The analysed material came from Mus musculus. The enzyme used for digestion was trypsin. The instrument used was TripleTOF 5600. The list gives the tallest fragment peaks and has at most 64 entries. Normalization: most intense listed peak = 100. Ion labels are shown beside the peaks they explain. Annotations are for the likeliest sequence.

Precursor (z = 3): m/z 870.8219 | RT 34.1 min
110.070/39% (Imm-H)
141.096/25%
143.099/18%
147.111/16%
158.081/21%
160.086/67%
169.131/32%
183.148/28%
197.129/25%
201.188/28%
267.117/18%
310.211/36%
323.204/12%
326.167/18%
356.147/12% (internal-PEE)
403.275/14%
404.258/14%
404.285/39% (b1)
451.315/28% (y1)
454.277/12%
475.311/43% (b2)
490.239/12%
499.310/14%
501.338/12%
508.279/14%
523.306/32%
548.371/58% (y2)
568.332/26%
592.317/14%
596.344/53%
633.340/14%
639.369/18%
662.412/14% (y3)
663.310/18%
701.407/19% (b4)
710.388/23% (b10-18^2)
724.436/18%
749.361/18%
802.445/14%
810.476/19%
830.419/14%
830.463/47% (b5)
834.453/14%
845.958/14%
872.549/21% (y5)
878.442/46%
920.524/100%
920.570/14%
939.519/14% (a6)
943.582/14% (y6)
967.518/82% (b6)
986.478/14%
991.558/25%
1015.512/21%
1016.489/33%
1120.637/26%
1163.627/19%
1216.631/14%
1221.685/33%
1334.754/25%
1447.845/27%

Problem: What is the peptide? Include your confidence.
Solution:
* [iTRAQ8plex]-VAPEEHPM[Oxidation]LLTEAPLNPK[iTRAQ8plex] - 99%